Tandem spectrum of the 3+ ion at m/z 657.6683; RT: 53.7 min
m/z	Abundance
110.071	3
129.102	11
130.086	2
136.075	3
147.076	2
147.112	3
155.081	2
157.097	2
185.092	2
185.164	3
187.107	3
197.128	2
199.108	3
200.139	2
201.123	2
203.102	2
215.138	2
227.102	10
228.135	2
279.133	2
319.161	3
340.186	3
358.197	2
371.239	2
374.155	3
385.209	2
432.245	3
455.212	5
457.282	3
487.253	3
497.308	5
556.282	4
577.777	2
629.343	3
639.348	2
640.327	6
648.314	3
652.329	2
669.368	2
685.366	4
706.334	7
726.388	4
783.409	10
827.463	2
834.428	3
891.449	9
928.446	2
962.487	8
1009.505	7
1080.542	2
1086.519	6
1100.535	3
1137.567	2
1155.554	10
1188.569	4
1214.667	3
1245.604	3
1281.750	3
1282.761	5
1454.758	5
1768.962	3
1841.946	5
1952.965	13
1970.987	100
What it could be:
- EARAQIGGPEAGKSEQSGAK: 99%
Calculated mass: 1969.9817 Da
Share of listed intensity explained: 56%
Cleavages seen: 10 of 19
From protein: Heat shock protein beta-1 (Hspb1, P14602)
Position in protein: 190-209
Species: Mus musculus
Neutral mass: 1969.983 Da
Order taken from the database: A2-Q5, P9-E10, S14-A19
Peak annotations: y1-H2O (129.102); y1-NH3 (130.086); y1 (147.112); y2-H2O (200.139); y2-NH3 (201.123); int(IGG) (228.135); b5 (556.282); b6 (669.368); y7 (706.334); b7 (726.388); b8 (783.409); y8 (834.428); y9 (891.449); y10 (962.487); b10 (1009.505); b11 (1080.542); b12 (1137.567); y12 (1188.569); y13 (1245.604); y19 (1841.946); precursor (1970.987)

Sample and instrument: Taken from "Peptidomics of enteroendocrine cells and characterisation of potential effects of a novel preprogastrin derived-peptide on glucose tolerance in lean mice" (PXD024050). The sample analysed here came from Mus musculus. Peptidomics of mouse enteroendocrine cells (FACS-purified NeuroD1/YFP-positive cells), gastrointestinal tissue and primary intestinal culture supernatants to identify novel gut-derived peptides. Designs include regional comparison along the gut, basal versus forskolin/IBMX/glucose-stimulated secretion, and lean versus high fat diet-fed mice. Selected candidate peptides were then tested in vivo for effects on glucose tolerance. The peptides were measured without protease digestion. The mass spectrometer was Q Exactive.